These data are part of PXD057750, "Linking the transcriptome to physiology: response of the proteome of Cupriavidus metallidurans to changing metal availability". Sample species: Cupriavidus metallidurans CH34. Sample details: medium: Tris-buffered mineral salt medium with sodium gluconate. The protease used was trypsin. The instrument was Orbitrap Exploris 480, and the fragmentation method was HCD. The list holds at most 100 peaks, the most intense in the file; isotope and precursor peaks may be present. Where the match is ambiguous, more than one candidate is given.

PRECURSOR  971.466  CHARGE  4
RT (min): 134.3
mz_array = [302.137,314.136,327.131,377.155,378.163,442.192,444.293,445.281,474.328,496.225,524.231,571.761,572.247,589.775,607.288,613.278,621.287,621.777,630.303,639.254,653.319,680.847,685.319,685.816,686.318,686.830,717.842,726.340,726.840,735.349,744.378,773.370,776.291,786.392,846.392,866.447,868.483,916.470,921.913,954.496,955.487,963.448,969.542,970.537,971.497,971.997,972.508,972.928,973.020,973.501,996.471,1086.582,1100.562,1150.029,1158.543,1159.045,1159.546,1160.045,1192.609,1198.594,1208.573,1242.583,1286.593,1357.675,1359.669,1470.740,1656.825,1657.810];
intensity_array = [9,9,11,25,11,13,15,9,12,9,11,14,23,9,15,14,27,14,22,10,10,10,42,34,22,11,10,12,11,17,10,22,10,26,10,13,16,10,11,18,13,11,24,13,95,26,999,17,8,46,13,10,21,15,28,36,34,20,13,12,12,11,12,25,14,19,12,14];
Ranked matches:
1. (pyro)-QHQFDKVEM(ox)VQVVPSEQSMDALEQMTGHAETILK - very likely, 90%
Formula: C166H264N44O57S3 | Monoisotopic mass: 3881.8274 Da | Bond coverage: 16 of 33 | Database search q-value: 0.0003 | Source protein: Serine--tRNA ligase (serS, Q1LQJ5) | Protein's organism: Cupriavidus metallidurans | Neutral mass: 3881.835 Da | Order not fixed by the main ion series: Q1-Q3, K6-E8, P14-M19, D20-A21, E23-Q24, G27-E30, T31-I32, L33-K34
Peak assignments: 474.328 y4 | 868.483 y8 | 969.542 y9 | 1100.562 y10 | 1357.675 y12 | 1470.740 y13 | 1656.825 y15 | 1158.543 y21²⁺ | 963.448 y26³⁺ | 377.155 b3 | 524.231 b4 | 639.254 b5 | 571.761 b9²⁺ | 621.287 b10²⁺ | 685.319 b11²⁺ | 1208.573 b32³⁺ | 1150.029 y21-NH3²⁺ | 726.340 b12-NH3²⁺ | 996.471 b17-NH3²⁺ | 302.137 internal AET | 314.136 internal PSE | 442.192 internal PSEQ | 685.816 b11²⁺+i | 686.318 b11²⁺+2i | 726.840 b12-NH3²⁺+i | 970.537 y9+i | 1159.045 y21²⁺+i | 1159.546 y21²⁺+2i | 1160.045 y21²⁺+3i